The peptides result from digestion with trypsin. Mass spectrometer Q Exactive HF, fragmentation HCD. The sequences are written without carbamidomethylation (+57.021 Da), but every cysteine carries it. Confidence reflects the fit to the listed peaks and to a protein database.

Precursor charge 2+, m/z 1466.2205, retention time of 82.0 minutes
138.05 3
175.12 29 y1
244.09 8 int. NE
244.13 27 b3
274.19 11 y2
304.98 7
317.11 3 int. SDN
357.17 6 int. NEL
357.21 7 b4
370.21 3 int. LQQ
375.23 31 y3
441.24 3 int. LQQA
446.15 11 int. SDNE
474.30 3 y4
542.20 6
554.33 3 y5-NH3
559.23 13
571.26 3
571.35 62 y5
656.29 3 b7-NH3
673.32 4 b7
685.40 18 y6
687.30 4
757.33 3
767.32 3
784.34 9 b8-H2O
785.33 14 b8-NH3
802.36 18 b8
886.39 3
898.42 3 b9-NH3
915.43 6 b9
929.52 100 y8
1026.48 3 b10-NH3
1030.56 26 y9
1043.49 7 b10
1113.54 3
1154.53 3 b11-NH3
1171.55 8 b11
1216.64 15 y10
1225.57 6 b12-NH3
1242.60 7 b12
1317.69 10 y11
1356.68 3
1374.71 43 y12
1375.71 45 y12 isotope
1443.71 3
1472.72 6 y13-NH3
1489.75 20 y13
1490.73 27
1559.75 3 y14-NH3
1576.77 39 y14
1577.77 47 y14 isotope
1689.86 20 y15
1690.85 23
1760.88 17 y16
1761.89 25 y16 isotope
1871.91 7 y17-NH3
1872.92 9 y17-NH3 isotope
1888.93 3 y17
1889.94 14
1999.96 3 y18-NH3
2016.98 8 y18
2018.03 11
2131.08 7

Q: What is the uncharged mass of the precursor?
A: By the relation M = (m/z − 1.00728) × 2, M is 2930.426 Da.

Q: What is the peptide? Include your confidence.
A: SGVISDNELQQALSN(deam)GTWTPFNPVTVR
Conf.: very strong, 99%

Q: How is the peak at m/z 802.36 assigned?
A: m/z 802.36 represents b8, namely the first 8 residues (SGVISDNE), charge 1+.

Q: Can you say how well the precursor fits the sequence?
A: The deviation from the calculated m/z of 1466.2278 is -5.0 ppm.

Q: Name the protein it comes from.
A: Programmed cell death protein 6 (Pdcd6, P12815), residues 40 to 66.